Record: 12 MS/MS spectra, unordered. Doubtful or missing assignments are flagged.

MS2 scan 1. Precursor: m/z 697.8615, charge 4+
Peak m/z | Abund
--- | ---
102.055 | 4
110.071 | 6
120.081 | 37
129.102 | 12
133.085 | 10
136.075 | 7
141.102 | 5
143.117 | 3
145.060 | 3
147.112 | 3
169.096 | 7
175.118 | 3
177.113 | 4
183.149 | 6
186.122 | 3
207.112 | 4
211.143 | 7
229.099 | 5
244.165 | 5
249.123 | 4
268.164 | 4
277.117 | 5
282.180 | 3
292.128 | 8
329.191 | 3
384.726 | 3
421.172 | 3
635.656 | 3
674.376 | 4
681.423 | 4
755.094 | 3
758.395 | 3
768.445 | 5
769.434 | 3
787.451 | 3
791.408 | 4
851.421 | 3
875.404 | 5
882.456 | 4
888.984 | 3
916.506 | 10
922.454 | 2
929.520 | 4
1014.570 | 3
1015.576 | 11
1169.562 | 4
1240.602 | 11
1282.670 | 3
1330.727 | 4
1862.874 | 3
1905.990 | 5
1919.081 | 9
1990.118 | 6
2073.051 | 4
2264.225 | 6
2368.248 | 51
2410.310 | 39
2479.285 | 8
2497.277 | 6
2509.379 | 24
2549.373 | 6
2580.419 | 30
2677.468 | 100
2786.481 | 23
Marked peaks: 147.112 -> y1 +K | 674.376 -> y6 | 916.506 -> y8 +EL | 1015.576 -> y9 +V | 2368.248 -> y22 | 2497.277 -> y23 +E | 145.060 -> b2 +SG | 292.128 -> b3 +F | 421.172 -> b4 +E | 129.102 -> y1-H2O | 2479.285 -> y23-H2O | 102.055 -> imm. E | 120.081 -> imm. F
Best hit: SGFEPASLKEEVGEEAIVELVENGKK - 0.90

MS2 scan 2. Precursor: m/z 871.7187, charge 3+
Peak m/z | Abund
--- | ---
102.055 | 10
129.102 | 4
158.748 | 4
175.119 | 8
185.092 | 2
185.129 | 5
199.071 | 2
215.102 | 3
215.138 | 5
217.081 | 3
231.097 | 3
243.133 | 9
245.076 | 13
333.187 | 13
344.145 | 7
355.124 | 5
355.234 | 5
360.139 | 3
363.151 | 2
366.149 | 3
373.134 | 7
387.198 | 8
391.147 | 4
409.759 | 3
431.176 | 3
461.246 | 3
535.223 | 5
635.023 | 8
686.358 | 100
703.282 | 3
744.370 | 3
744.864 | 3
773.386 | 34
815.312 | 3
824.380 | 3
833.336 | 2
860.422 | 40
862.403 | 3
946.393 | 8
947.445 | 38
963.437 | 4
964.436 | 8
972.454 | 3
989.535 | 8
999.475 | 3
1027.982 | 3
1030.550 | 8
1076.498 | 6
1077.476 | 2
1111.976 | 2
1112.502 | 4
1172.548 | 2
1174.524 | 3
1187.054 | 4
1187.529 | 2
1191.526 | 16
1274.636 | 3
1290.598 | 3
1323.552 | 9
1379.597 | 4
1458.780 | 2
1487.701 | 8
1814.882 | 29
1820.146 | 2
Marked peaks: 175.119 -> y1 +R | 333.187 -> y3 +GT | 461.246 -> y4 +Q | 686.358 -> y6 +PQ | 773.386 -> y7 +S | 387.198 -> y7^2 | 860.422 -> y8 +S | 947.445 -> y9 +S | 1076.498 -> y10 +E | 1191.526 -> y11 +D | 1290.598 -> y12 +V | 217.081 -> b2 +ES | 391.147 -> b4 +SS | 964.436 -> b9 | 1323.552 -> b12 +TEE | 199.071 -> b2-H2O | 373.134 -> b4-H2O | 833.336 -> b8-H2O | 102.055 -> a1 | 363.151 -> a4 | 185.092 -> int(SP) | 215.102 -> int(VD) | 215.138 -> int(IT) | 231.097 -> int(TE) | 245.076 -> int(DE) | 344.145 -> int(EVD) | 360.139 -> int(TEE) | 431.176 -> int(VDES)
Best hit: ESSSPESFITEEVDESSSPQQGTR - 0.99

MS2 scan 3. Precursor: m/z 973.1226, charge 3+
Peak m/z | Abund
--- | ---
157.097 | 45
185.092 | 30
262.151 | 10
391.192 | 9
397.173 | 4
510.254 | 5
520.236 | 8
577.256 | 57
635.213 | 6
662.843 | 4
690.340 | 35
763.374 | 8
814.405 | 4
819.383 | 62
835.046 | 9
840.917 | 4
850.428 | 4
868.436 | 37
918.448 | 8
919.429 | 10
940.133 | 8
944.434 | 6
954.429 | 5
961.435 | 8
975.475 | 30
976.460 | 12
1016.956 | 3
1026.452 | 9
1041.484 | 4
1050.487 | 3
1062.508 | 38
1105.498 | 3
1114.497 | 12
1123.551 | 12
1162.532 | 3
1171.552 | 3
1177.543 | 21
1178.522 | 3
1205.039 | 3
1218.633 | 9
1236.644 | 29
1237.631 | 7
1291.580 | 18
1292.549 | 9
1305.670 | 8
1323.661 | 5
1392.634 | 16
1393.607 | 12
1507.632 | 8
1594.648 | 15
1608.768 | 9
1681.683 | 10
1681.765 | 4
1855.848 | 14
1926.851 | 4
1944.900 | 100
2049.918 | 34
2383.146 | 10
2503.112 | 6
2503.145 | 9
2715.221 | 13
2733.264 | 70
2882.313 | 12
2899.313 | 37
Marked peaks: 262.151 -> y2 +SR | 391.192 -> y3 +E | 520.236 -> y4 +E | 577.256 -> y5 +G | 690.340 -> y6 +L | 819.383 -> y7 +E | 918.448 -> y8 +V | 975.475 -> y9 +G | 1062.508 -> y10 +S | 1177.543 -> y11 +D | 1291.580 -> y12 +N | 1392.634 -> y13 +T | 1507.632 -> y14 +D | 1681.683 -> y16 +SS | 2049.918 -> y20 | 2733.264 -> y26 | 185.092 -> b2 +SP | 397.173 -> b4 +PD | 510.254 -> b5 +L | 868.436 -> b8 +KET | 1123.551 -> b11 +PGT | 1236.644 -> b12 +L | 1323.661 -> b13 +S | 763.374 -> b15^2 +SD | 1855.848 -> b18 +TND | 1114.497 -> b22^2 | 1016.956 -> y20-NH3^2 | 2503.145 -> y24-H2O | 2715.221 -> y26-H2O | 850.428 -> b8-H2O | 1218.633 -> b12-H2O | 1305.670 -> b13-H2O | 1608.768 -> b16-H2O | 919.429 -> b18-H2O^2 | 1041.484 -> b21-NH3^2 | 1105.498 -> b22-H2O^2 | 1162.532 -> b23-NH3^2 | 157.097 -> a2
Best hit: SPPDLKETPGTLSSDTNDSGVELGEESR - 0.99

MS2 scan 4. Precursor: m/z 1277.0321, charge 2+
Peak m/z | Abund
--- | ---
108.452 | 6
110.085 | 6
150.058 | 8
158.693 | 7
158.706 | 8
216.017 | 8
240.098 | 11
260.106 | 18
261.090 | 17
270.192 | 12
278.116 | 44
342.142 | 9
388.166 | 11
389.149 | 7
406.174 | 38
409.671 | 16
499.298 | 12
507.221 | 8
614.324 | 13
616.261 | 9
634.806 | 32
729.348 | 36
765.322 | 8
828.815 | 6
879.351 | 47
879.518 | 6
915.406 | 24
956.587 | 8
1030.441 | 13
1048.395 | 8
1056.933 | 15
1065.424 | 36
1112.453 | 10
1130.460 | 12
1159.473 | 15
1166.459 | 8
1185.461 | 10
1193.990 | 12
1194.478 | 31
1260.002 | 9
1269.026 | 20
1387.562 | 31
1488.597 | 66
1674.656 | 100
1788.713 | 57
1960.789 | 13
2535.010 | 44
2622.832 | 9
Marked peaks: 150.058 -> y1 +M | 278.116 -> y2 +Q | 406.174 -> y3 +Q | 507.221 -> y4 +T | 765.322 -> y7 +GNS | 879.351 -> y8 +N | 1065.424 -> y9 +W | 270.192 -> b2 +LR | 499.298 -> b4 +TQ | 614.324 -> b5 +D | 729.348 -> b6 +D | 915.406 -> b8 +GE | 1030.441 -> b9 +D | 1159.473 -> b10 +E | 1387.562 -> b12 +NN | 1488.597 -> b13 +T | 1788.713 -> b15 +WN | 260.106 -> y2-H2O | 261.090 -> y2-NH3 | 388.166 -> y3-H2O | 389.149 -> y3-NH3 | 1048.395 -> y9-NH3 | 1193.990 -> b21-NH3^2
Best hit: LRTQDDGEDENNTWNGNSTQQM - 0.99

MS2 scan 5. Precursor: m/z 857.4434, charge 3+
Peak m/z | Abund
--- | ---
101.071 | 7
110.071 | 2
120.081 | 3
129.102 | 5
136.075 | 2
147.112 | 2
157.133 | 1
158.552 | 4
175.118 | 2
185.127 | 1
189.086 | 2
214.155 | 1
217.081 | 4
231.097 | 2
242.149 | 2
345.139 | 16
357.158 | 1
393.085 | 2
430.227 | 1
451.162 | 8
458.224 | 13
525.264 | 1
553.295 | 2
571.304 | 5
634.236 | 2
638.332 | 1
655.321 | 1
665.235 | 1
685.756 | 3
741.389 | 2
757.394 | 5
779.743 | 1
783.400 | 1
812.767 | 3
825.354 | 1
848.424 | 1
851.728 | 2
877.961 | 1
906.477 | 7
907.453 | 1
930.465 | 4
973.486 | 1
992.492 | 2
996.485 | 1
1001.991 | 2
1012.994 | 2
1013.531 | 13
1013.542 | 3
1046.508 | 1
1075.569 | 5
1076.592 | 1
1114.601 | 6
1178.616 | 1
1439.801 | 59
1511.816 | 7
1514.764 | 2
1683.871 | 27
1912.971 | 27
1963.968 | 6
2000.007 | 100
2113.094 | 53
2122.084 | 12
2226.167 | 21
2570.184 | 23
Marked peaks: 175.118 -> y1 +R | 1013.542 -> y9 | 1511.816 -> y14 | 1683.871 -> y16 +GD | 906.477 -> y17^2 +Q | 1912.971 -> y18 +T | 2000.007 -> y19 +S | 2113.094 -> y20 +L | 2226.167 -> y21 +L | 217.081 -> b2 +SE | 345.139 -> b3 +Q | 458.224 -> b4 +L | 571.304 -> b5 +L | 553.295 -> b5-H2O | 189.086 -> a2 | 430.227 -> a4 | 214.155 -> int(QL-CO) | 231.097 -> int(TE) | 242.149 -> int(QL) | 101.071 -> imm. Q
Best hit: SEQLLSTQGDASQVIGPLTEGQRR - 0.90

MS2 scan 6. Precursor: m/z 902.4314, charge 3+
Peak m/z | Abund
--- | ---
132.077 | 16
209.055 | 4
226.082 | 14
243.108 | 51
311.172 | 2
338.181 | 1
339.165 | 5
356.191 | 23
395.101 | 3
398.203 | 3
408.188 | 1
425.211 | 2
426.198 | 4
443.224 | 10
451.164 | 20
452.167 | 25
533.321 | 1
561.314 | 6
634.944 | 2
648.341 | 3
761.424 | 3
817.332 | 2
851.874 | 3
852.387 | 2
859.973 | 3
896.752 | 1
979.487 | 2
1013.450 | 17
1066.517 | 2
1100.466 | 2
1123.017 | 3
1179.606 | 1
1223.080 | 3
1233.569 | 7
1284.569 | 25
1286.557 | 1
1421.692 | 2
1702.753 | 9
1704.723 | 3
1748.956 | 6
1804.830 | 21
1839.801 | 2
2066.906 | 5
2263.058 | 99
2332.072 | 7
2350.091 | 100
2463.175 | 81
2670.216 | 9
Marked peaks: 1013.450 -> y10 | 1284.569 -> y13 +PSS | 1702.753 -> y17 | 851.874 -> y17^2 | 1839.801 -> y18 +H | 2263.058 -> y22 | 2350.091 -> y23 +S | 2463.175 -> y24 +L | 243.108 -> b2 +NQ | 356.191 -> b3 +L | 443.224 -> b4 +S | 1123.017 -> y22-H2O^2 | 2332.072 -> y23-H2O | 1223.080 -> y24-H2O^2 | 226.082 -> b2-NH3 | 338.181 -> b3-H2O | 339.165 -> b3-NH3 | 425.211 -> b4-H2O | 426.198 -> b4-NH3 | 896.752 -> precursor-NH3^3 | 311.172 -> int(PVN) | 398.203 -> int(SPVN) | 561.314 -> int(PVNIH)
Best hit: NQLSPVNIHPSYAPSSPSSSNSGSYK - 0.90

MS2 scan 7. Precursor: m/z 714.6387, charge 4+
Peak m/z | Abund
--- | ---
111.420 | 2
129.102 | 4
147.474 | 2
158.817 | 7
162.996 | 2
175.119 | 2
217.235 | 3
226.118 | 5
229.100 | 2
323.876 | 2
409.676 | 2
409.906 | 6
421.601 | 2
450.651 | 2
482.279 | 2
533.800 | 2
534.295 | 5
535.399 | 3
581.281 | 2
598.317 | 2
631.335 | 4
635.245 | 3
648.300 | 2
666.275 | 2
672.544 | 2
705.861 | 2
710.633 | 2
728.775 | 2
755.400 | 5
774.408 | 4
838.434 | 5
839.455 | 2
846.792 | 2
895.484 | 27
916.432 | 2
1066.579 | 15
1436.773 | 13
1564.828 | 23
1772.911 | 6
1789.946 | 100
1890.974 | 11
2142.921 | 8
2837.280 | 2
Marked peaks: 175.119 -> y1 +R | 1066.579 -> y9 | 598.317 -> y10^2 +E | 1564.828 -> y13 +NVR | 839.455 -> b8 | 1789.946 -> b16 | 895.484 -> b16^2 | 774.408 -> y13-NH3^2 | 1772.911 -> b16-NH3
Best hit: SSPAHLVFPNIKNVREPPPIC(+57.02)LDVR - 0.60

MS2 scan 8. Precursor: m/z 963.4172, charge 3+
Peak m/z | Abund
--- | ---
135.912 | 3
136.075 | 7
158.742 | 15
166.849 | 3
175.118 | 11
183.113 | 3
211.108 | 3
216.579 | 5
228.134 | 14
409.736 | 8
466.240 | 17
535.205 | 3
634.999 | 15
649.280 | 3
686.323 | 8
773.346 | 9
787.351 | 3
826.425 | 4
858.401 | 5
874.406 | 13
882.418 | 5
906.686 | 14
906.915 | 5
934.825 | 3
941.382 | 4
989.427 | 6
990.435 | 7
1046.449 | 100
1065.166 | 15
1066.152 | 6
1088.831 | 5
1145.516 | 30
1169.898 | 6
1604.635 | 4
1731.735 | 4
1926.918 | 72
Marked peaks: 175.118 -> y1 +R | 466.240 -> y3 +YQ | 686.323 -> y5 +GY | 874.406 -> y7 +TS | 989.427 -> y8 +D | 1046.449 -> y9 +G | 1145.516 -> y10 +V | 228.134 -> b2 +QV | 649.280 -> b5 +YEE | 941.382 -> b7 +EY | 211.108 -> b2-NH3 | 136.075 -> imm. Y | 990.435 -> y8+i
Best hit: QVYEEEYGSSLEDDVVGDTSGYYQR - 0.90

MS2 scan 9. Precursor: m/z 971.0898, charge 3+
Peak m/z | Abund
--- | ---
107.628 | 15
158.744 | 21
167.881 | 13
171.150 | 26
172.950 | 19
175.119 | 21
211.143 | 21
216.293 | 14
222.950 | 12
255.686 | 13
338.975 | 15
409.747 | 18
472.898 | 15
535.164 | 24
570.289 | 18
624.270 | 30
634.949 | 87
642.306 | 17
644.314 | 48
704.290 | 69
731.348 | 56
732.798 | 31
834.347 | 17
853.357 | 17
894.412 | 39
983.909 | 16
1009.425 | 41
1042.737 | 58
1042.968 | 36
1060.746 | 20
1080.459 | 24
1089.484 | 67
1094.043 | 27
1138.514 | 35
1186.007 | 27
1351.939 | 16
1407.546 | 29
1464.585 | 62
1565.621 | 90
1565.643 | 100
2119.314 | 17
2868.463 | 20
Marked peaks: 175.119 -> y1 +R | 644.314 -> y5 | 731.348 -> y6 +S | 894.412 -> y7 +Y | 1009.425 -> y8 +D | 1407.546 -> y12 | 704.290 -> y12^2 | 1464.585 -> y13 +G | 732.798 -> y13^2 | 1565.643 -> y14 +T | 983.909 -> y18^2 | 1080.459 -> y20-NH3^2
Best hit: MSAQESTPIMNGVTGPDGEDYSPWADR - 0.90

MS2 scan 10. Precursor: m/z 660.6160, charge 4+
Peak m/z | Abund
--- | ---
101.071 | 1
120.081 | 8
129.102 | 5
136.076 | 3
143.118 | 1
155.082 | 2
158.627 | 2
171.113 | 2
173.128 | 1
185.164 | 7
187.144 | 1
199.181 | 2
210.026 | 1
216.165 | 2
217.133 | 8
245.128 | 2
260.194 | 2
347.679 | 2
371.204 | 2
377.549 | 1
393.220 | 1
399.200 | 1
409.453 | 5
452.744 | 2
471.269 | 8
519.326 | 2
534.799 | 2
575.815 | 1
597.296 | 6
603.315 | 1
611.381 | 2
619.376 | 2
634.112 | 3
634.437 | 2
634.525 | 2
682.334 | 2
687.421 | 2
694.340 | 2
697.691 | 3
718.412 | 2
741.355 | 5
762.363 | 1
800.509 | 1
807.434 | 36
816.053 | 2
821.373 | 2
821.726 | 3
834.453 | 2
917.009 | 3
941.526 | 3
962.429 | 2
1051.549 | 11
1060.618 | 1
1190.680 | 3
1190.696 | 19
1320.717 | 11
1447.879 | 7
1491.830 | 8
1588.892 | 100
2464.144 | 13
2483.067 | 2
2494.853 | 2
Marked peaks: 1190.696 -> y13 | 1491.830 -> y16 +GPF | 1588.892 -> y17 +P | 917.009 -> y19^2 +PF | 597.296 -> b5 | 694.340 -> b6 +P | 347.679 -> b6^2 | 807.434 -> b7 +L | 452.744 -> b8^2 +P | 1051.549 -> b9 +F | 603.315 -> b11^2 +PG | 129.102 -> y1-H2O | 1320.717 -> y14-NH3 | 143.118 -> int(AV-CO) | 155.082 -> int(PG) | 171.113 -> int(AV) | 217.133 -> int(PF-CO) | 245.128 -> int(PF) | 399.200 -> int(PFPG) | 120.081 -> imm. F
Best hit: RPEVDPLPFPGPFPAGPLAVAGGPRK - 0.90

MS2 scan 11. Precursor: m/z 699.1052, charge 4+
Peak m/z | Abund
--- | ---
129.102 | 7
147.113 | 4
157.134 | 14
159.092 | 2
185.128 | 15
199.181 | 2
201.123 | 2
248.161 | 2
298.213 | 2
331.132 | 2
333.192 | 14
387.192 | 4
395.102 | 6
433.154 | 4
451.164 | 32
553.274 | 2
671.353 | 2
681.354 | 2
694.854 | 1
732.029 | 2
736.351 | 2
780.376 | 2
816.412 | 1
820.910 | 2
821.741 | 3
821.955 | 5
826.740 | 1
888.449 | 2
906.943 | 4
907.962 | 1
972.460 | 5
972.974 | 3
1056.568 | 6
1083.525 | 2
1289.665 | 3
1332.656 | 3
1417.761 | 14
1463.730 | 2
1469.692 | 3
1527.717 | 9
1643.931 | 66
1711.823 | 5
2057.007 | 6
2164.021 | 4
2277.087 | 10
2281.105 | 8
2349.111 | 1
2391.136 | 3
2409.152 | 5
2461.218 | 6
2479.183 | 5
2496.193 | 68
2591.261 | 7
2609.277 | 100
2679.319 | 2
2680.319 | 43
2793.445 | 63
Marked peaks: 147.113 -> y1 +K | 333.192 -> y2 +W | 1527.717 -> y13 | 820.910 -> y14^2 +L | 1711.823 -> y15 +A | 906.943 -> y16^2 +T | 972.460 -> y17^2 +M | 2057.007 -> y18 +L | 732.029 -> y19^3 +H | 2281.105 -> y20 +S | 2409.152 -> y21 +Q | 2496.193 -> y22 +S | 2609.277 -> y23 +I | 2680.319 -> y24 +A | 185.128 -> b2 +LA | 298.213 -> b3 +I | 2461.218 -> b23 | 129.102 -> y1-H2O | 2391.136 -> y21-H2O | 2479.183 -> y22-NH3 | 2591.261 -> y23-H2O | 157.134 -> a2 | 694.854 -> precursor-NH3^4 | 201.123 -> int(IS) | 159.092 -> imm. W
Best hit: LAISQSHLMTALGHTRPSISEDDWK - 0.99

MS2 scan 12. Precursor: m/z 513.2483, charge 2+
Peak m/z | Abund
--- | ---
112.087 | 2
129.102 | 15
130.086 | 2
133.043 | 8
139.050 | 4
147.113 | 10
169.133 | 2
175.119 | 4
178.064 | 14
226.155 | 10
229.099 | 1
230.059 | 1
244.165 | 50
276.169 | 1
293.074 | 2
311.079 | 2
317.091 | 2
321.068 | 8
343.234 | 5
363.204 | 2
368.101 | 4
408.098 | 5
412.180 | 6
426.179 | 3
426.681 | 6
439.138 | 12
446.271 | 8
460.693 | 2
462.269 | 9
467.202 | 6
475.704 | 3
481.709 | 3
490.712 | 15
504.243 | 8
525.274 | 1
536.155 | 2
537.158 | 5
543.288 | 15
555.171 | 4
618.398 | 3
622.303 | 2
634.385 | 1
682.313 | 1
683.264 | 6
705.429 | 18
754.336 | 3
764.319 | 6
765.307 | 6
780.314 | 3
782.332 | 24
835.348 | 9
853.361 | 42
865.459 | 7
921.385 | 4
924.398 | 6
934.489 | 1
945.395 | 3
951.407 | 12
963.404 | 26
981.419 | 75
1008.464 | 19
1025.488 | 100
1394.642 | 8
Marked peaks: 147.113 -> y1 +K | 244.165 -> y2 +P | 343.234 -> y3 +V | 618.398 -> y5 +FK | 705.429 -> y6 +S | 865.459 -> y7 +C(+57.02) | 321.068 -> b2 +C(+57.02)C(+57.02) | 408.098 -> b3 +S | 555.171 -> b4 +F | 683.264 -> b5 +K | 782.332 -> b6 +V | 129.102 -> y1-H2O | 130.086 -> y1-NH3 | 226.155 -> y2-H2O | 537.158 -> b4-H2O | 764.319 -> b6-H2O | 765.307 -> b6-NH3 | 133.043 -> a1 | 293.074 -> a2 | 754.336 -> a6 | 504.243 -> precursor-H2O^2 | 1025.488 -> precursor | 363.204 -> int(SFK) | 462.269 -> int(SFKV)
Best hit: C(+57.02)C(+57.02)SFKVPK - 0.99

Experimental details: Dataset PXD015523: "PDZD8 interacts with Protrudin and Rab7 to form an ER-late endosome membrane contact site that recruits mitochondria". This sample is of Homo sapiens origin. Digested with trypsin. Data were collected on Q Exactive Plus. Note that fragments of known charge are reported as if singly charged.